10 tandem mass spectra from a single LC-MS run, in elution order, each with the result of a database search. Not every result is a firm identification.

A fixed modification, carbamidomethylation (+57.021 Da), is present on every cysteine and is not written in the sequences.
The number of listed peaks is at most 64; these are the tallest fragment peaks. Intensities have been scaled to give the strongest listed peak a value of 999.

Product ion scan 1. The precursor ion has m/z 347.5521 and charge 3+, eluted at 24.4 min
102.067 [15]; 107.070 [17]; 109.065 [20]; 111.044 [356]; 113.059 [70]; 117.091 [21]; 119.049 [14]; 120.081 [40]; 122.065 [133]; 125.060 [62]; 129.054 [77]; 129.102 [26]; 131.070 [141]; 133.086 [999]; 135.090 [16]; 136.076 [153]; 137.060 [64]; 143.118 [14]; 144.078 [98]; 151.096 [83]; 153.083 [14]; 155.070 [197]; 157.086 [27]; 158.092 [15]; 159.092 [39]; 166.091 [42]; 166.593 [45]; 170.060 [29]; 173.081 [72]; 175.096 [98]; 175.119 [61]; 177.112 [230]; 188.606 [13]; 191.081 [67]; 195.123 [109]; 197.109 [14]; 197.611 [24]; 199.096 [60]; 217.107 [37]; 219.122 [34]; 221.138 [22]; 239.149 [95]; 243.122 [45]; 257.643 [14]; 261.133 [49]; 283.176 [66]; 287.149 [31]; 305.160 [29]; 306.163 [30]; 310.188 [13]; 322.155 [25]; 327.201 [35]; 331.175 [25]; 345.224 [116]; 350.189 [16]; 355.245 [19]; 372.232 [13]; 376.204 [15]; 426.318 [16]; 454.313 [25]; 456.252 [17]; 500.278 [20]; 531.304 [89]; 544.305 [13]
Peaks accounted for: 175.119 [y1], 306.163 [y2], 355.245 [b3], 454.313 [b4], 158.092 [y1-17], 239.149 [b2-17], 120.081 [b2-17(2+)], 426.318 [a4]
First choice: RVVVPIAMR (probable)
Precursor neutral mass: 1039.634 Da

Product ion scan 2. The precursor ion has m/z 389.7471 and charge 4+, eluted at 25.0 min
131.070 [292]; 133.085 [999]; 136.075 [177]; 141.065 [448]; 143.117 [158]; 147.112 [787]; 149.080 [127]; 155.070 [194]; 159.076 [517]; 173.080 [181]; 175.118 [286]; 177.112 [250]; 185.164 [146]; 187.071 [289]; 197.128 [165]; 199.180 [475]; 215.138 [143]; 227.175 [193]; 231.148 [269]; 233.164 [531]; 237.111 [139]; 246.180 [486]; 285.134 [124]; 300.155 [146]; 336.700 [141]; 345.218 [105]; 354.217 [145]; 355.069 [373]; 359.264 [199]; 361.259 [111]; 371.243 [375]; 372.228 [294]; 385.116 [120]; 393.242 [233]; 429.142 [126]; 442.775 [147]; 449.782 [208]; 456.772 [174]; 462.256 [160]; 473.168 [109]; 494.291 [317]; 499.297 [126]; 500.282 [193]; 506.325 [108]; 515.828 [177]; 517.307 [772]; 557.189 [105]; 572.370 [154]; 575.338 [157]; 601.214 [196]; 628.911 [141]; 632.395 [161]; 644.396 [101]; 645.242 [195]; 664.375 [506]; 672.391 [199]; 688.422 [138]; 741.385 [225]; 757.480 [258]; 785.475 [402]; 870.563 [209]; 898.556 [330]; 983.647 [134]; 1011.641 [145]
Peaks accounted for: 147.112 [y1], 246.180 [y2], 359.264 [y3], 515.828 [y9(2+)], 572.370 [y10(2+)], 628.911 [y11(2+)], 187.071 [b2], 300.155 [b3], 494.291 [b9(2+)], 159.076 [a2], 462.256 [int(HRPA)]
First choice: GEILIHRPAPIIVK (secure)
Precursor neutral mass: 1554.959 Da

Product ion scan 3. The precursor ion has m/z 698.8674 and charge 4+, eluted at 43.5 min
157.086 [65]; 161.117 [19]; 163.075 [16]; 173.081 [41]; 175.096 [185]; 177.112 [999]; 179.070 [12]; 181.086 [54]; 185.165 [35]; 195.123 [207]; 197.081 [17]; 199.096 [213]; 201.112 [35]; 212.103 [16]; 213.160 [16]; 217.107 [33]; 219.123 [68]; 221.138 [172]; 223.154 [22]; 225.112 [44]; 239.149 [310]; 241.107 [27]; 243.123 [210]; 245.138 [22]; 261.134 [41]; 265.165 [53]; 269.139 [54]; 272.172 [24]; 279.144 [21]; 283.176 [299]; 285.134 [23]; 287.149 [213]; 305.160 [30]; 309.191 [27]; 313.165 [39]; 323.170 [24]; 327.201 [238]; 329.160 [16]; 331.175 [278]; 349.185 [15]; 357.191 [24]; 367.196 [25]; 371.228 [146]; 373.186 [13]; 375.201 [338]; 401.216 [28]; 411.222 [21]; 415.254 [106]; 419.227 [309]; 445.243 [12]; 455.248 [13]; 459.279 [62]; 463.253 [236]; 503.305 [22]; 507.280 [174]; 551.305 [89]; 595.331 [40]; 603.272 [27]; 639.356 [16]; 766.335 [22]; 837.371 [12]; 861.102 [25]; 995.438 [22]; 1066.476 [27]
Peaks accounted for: 272.172 [y2], 401.216 [y3], 201.112 [y3(2+)], 603.272 [y5], 766.335 [y6], 837.371 [y7], 995.438 [y9], 1066.476 [y10], 213.160 [b2], 185.165 [a2]
First choice: IVPNLSEKQFETIVKASAAYSDEPR (probable)
Precursor neutral mass: 2791.440 Da

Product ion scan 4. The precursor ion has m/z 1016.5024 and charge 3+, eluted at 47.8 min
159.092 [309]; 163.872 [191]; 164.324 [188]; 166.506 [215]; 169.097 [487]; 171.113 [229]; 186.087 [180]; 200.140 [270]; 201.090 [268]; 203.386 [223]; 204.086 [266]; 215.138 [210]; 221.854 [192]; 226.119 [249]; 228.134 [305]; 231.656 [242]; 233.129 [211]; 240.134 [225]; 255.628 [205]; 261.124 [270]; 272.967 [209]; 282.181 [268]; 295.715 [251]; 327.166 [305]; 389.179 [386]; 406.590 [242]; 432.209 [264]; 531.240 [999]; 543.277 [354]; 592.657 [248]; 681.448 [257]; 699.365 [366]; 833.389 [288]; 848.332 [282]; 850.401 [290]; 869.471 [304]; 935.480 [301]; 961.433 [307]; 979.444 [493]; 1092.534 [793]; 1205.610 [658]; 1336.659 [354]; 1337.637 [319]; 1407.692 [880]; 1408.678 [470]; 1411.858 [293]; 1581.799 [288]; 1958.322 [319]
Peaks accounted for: 531.240 [y6], 850.401 [y8], 979.444 [y9], 1092.534 [y10], 1205.610 [y11], 1336.659 [y12], 1407.692 [y13], 543.277 [b5], 699.365 [b7], 869.471 [b9], 961.433 [y9-18], 186.087 [int(AGG)], 226.119 [int(PGA)], 228.134 [int(GVA)], 327.166 [int(PGAT)], 389.179 [int(YPGA)]
First choice: EDGKLGVVAACAAGGQGVAMLIERYPGATAD (probable)
Precursor neutral mass: 3046.485 Da

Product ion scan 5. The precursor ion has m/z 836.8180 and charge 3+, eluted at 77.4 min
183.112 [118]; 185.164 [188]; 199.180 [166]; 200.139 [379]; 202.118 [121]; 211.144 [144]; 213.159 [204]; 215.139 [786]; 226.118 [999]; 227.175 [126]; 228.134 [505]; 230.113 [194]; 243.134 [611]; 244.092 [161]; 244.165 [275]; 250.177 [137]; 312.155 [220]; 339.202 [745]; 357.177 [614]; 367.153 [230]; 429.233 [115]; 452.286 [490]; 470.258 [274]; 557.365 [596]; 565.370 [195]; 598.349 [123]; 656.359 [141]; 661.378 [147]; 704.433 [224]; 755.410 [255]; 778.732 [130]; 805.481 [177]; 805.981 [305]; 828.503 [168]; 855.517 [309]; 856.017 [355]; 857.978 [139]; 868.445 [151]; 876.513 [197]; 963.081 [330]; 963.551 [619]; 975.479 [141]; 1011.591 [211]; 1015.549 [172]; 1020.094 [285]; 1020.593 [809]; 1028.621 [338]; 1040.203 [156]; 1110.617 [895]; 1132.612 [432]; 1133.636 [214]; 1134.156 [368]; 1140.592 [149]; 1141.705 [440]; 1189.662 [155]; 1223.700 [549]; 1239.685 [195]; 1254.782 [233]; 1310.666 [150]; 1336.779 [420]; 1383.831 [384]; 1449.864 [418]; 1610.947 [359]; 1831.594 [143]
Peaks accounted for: 828.503 [y7], 1028.621 [y9], 1141.705 [y10], 1254.782 [y11], 1383.831 [y12], 1610.947 [y14], 805.981 [y14(2+)], 855.517 [y15(2+)], 1020.094 [y18(2+)], 243.134 [b2], 357.177 [b3], 470.258 [b4], 1011.591 [y9-17], 1189.662 [y21-17(2+)], 215.139 [a2], 429.233 [int(DTLV)], 856.017 [y15(2+) iso1]
First choice: IENLDTLVNLEILSLQANRIVK (probable)
Precursor neutral mass: 2507.432 Da

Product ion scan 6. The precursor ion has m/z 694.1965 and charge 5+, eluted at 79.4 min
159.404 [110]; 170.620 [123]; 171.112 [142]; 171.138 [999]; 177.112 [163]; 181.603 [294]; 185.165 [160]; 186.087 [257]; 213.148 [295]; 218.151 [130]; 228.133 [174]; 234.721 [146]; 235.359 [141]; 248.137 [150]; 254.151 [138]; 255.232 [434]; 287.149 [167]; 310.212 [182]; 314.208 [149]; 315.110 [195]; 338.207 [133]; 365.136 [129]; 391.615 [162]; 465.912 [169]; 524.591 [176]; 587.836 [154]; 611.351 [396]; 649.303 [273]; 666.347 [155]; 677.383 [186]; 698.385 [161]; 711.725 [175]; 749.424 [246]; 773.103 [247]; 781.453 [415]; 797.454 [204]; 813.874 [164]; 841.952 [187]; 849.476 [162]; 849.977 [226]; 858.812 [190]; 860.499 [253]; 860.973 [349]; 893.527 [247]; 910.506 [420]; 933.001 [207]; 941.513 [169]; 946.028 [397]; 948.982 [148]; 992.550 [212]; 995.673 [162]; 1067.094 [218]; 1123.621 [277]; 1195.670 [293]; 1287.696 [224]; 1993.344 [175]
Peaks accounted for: 218.151 [y2], 860.973 [y15(2+)], 910.506 [y16(2+)], 946.028 [y17(2+)], 1067.094 [y19(2+)], 711.725 [y19(3+)], 1123.621 [y20(2+)], 749.424 [y20(3+)], 773.103 [y21(3+)], 171.112 [b2], 611.351 [b7], 781.453 [b9], 314.208 [y3-17], 228.133 [int(GIG)]
First choice: IGIAGQALGIGQAALELAVDYAQKRQAFGKPIAK (probable)
Precursor neutral mass: 3465.946 Da

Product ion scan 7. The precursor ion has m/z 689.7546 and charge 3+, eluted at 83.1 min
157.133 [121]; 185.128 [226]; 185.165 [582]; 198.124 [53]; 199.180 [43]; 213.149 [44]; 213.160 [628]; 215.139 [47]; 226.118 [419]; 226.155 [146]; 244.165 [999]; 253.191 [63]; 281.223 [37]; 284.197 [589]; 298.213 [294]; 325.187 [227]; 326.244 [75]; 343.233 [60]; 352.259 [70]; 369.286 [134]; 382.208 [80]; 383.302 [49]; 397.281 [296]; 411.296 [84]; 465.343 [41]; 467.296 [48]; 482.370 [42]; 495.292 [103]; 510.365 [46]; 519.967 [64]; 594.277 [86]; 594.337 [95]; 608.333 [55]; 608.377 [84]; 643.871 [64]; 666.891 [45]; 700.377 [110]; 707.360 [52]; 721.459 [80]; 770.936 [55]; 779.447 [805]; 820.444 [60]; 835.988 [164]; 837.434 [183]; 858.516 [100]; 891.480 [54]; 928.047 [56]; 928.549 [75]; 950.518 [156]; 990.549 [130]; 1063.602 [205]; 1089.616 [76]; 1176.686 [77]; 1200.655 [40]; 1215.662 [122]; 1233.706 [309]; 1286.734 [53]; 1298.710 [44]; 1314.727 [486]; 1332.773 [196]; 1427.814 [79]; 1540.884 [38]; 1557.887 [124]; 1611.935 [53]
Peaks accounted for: 244.165 [y2], 343.233 [y3], 700.377 [y6], 837.434 [y7], 950.518 [y8], 1063.602 [y9], 1176.686 [y10], 1233.706 [y11], 1332.773 [y12], 666.891 [y12(2+)], 1557.887 [y14], 779.447 [y14(2+)], 835.988 [y15(2+)], 928.047 [y17(2+)], 213.160 [b2], 284.197 [b3], 397.281 [b4], 510.365 [b5], 226.155 [y2-18], 770.936 [y14-17(2+)], 185.165 [a2], 369.286 [a4], 482.370 [a5], 157.133 [int(LA-28)], 185.128 [int(LA)], 198.124 [int(PQ-28)], 226.118 [int(PQ)], 298.213 [int(LAL)], 325.187 [int(PQV)], 382.208 [int(PQVG)], 411.296 [int(LALL)], 495.292 [int(PQVGI)], 608.377 [int(PQVGIL)], 928.549 [y17(2+) iso1]
First choice: VLALLPQVGILLHGNWVPK (secure)
Precursor neutral mass: 2066.242 Da

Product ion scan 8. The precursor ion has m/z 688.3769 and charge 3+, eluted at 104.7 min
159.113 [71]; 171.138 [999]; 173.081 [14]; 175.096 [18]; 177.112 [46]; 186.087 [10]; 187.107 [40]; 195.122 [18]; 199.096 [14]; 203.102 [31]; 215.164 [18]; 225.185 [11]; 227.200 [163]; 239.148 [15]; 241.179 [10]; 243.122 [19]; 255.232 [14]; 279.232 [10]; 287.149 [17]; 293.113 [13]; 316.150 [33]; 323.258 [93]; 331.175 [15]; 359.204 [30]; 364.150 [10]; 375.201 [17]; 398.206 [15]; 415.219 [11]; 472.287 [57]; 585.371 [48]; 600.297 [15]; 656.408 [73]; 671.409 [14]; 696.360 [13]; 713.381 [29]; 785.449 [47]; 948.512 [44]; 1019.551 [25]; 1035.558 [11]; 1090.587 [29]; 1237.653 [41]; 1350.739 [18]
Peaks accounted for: 203.102 [y2], 359.204 [y3], 472.287 [y4], 585.371 [y5], 656.408 [y6], 785.449 [y7], 948.512 [y8], 1019.551 [y9], 1090.587 [y10], 1237.653 [y11], 1350.739 [y12], 187.107 [b2], 316.150 [b3], 415.219 [b4], 600.297 [b6], 713.381 [b7], 696.360 [b7-17], 159.113 [a2], 364.150 [int(AYE)]
First choice: SVEVANIIFAAYEAIIRSP (secure)
Precursor neutral mass: 2062.109 Da

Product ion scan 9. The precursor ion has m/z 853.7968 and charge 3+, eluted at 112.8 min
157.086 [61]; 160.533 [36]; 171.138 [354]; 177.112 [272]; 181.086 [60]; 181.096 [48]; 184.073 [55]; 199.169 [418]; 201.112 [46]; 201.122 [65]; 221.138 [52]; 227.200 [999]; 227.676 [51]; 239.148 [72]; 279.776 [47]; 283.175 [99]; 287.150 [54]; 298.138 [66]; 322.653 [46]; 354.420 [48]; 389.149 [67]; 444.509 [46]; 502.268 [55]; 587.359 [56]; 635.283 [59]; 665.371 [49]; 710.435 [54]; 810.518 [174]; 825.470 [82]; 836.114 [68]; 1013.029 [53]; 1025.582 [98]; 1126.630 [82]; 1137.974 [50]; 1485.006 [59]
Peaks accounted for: 825.470 [y7], 1025.582 [y9], 1126.630 [y10], 389.149 [b3], 635.283 [b5], 201.122 [a2]
First choice: DICVFLAPIFSGLTSISTYLLTK (uncertain)
Precursor neutral mass: 2558.369 Da

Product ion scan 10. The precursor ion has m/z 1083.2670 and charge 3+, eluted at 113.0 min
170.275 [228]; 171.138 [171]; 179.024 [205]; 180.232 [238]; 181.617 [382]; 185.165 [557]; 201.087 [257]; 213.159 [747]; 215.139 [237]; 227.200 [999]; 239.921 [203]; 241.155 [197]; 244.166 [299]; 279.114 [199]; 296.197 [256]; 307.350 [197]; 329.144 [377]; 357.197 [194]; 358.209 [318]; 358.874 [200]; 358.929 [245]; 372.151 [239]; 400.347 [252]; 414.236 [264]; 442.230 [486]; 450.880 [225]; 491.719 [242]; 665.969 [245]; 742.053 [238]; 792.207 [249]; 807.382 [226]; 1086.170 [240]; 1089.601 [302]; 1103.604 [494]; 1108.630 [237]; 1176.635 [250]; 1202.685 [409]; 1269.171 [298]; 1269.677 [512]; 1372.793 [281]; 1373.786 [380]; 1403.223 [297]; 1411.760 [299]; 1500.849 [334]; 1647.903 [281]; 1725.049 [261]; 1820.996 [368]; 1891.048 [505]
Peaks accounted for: 244.166 [y2], 1089.601 [y9], 1202.685 [y10], 1372.793 [y12], 1500.849 [y13], 1647.903 [y14], 1891.048 [y17], 1176.635 [y21(2+)], 1269.171 [y23(2+)], 213.159 [b2], 1411.760 [b15-17], 185.165 [a2], 1269.677 [y23(2+) iso1], 1373.786 [y12 iso1]
First choice: VLITGGGIANFTNVAATFQGIITALREFQPK (probable)
Precursor neutral mass: 3246.779 Da

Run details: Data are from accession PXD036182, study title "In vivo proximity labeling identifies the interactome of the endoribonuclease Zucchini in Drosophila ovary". The sample under study is from Drosophila melanogaster. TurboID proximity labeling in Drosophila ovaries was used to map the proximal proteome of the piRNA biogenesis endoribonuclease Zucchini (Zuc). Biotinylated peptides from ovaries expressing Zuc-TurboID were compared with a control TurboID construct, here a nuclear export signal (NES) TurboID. Conditions of this sample: material: ovary; extract: streptavidin-enriched biotinylated peptides. Proteolysis: trypsin. Fragmentation was carried out by HCD, with Orbitrap Eclipse as the instrument.